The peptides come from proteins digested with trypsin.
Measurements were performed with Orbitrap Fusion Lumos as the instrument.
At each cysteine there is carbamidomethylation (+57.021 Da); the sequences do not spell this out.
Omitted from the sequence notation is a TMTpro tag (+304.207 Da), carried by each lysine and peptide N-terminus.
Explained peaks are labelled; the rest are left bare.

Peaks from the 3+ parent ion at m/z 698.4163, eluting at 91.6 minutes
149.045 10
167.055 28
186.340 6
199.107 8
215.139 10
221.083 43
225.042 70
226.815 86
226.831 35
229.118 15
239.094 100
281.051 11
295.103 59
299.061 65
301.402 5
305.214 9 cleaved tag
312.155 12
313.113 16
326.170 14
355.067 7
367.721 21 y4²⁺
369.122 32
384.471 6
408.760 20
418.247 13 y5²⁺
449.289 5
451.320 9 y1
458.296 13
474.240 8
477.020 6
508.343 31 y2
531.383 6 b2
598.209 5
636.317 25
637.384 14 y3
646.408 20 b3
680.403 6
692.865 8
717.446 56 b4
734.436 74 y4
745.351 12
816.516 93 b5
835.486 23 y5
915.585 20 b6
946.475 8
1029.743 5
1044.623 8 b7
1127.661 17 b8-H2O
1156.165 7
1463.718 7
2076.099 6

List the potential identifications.
LLDAVVETITPEGK
How sure: very strong

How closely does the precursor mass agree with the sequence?
Computed m/z 698.4165, giving -0.3 ppm error.